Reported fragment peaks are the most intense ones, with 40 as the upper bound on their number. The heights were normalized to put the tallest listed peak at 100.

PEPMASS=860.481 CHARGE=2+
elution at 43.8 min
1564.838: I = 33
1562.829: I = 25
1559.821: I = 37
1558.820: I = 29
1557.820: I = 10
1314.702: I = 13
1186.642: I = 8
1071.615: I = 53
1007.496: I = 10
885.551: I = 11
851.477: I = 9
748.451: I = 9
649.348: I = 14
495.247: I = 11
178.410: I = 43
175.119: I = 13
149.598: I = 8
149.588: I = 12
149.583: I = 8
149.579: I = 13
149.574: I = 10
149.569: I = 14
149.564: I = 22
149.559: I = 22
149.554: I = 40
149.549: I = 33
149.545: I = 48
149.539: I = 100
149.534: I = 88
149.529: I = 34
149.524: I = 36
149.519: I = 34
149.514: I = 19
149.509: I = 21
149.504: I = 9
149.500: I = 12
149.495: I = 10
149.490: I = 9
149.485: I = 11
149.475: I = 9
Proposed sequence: [TMTpro]-TQDGETALQLAIR
Confidence in the match: high, 90%
Mods: a TMTpro tag on the N-terminus
Chemical formula: C67[13C]7H127N19[15N]2O25
Protein match: Rabankyrin-5 (ANKFY1, Q9P2R3)
Position in protein: 652-664
Species: Homo sapiens
Precursor neutral mass: 1718.947 Da
Ions assigned:
1564.838: I = 33 "?"
1562.829: I = 25 "?"
1559.821: I = 37 "?"
1558.820: I = 29 "?"
1557.820: I = 10 "?"
1314.702: I = 13 "y12"
1186.642: I = 8 "y11"
1071.615: I = 53 "y10"
1007.496: I = 10 "b7"
885.551: I = 11 "y8"
851.477: I = 9 "prec-H2O++"
748.451: I = 9 "?"
649.348: I = 14 "b3"
495.247: I = 11 "?"
178.410: I = 43 "?"
175.119: I = 13 "y1"
149.598: I = 8 "?"
149.588: I = 12 "?"
149.583: I = 8 "?"
149.579: I = 13 "?"
149.574: I = 10 "?"
149.569: I = 14 "?"
149.564: I = 22 "?"
149.559: I = 22 "?"
149.554: I = 40 "?"
149.549: I = 33 "?"
149.545: I = 48 "?"
149.539: I = 100 "?"
149.534: I = 88 "?"
149.529: I = 34 "?"
149.524: I = 36 "?"
149.519: I = 34 "?"
149.514: I = 19 "?"
149.509: I = 21 "?"
149.504: I = 9 "?"
149.500: I = 12 "?"
149.495: I = 10 "?"
149.490: I = 9 "?"
149.485: I = 11 "?"
149.475: I = 9 "?"

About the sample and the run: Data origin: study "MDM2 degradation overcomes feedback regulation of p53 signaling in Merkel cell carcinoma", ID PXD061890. Species: Homo sapiens. The protease here was trypsin. Acquisition: HCD on Orbitrap Fusion Lumos.